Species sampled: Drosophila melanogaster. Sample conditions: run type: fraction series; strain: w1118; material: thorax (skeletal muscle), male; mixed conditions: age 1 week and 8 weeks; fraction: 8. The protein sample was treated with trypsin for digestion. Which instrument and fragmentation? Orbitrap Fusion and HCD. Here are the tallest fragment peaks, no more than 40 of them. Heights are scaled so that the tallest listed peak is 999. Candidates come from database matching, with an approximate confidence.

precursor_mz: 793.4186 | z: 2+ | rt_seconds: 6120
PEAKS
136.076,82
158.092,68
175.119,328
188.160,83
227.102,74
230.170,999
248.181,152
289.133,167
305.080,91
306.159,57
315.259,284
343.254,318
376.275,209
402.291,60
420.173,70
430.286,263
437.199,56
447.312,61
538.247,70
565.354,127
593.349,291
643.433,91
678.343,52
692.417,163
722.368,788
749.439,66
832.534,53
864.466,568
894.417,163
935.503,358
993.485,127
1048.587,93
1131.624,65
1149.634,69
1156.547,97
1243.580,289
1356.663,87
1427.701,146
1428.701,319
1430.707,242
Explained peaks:
  175.12 y1+
  306.16 y2+
  437.20 y3+
  538.25 y4+
  722.37 y6+
  894.42 y8+
  993.49 y9+
  1156.55 y10+
  1243.58 y11+
  343.25 b1+
  430.29 b2+
  593.35 b3+
  692.42 b4+
  749.44 b5+
  864.47 b6+
  935.50 b7+
  1048.59 b8+
  1149.63 b9+
  158.09 y1-NH3+
  289.13 y2-NH3+
  420.17 y3-NH3+
  1131.62 b9-H2O+
  315.26 a1+
  402.29 a2+
  565.35 a3+
  136.08 Imm-Y
  230.17 cleaved tag
Interpretation: (tmt)-LSYVGDAITMMR - 0.99
Mods: a TMT 6/10/11-plex tag on the N-terminus
Theoretical neutral mass: 1584.8207 Da
Error: +1.2 ppm
Matched intensity: 79%
Cleavages seen: 11 of 11
Protein match: Uroporphyrinogen decarboxylase (Urod, Q9V595)
Protein positions: 126-137
Protein's organism: Drosophila melanogaster
Neutral mass: 1584.823 Da
Order not shown by the fragments: none